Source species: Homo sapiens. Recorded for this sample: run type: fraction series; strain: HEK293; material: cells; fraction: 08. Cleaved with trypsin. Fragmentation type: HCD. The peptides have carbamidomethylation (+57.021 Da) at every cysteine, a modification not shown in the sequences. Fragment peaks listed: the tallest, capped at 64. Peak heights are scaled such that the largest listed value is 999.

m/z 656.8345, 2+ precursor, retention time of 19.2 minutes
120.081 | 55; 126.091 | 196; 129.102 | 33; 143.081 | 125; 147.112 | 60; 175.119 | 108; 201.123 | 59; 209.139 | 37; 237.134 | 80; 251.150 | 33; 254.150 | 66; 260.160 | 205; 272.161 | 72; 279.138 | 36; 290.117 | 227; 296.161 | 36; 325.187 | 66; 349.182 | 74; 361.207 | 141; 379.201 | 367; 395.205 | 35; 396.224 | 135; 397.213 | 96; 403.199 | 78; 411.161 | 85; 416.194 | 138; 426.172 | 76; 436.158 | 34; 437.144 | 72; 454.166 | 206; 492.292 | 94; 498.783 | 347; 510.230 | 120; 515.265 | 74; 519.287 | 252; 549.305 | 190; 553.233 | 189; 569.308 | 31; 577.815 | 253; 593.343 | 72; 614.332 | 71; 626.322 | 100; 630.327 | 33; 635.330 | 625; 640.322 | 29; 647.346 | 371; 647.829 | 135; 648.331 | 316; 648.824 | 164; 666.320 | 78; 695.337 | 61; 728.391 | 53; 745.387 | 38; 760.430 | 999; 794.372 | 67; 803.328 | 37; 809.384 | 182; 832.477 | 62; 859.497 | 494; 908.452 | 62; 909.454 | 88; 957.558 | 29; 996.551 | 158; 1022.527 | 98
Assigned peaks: 175.119 -> y1; 201.123 -> internal LS; 209.139 -> internal HV-CO; 237.134 -> internal HV; 349.182 -> y3; 395.205 -> internal GTHV; 426.172 -> a4; 436.158 -> b4-H2O; 454.166 -> b4; 498.783 -> y9²⁺; 519.287 -> y5; 549.305 -> y10²⁺; 553.233 -> b5; 569.308 -> y11-NH3²⁺; 577.815 -> y11²⁺; 647.346 -> y6; 647.829 -> p-H2O²⁺; 666.320 -> b6; 760.430 -> y7; 794.372 -> b7; 859.497 -> y8; 996.551 -> y9
Peptide: [Carbamyl]-DGTHVLQGLSSR, confident
Precursor mass error: +1.0 ppm
Backbone bonds with an ion: 9 of 11
Species: Homo sapiens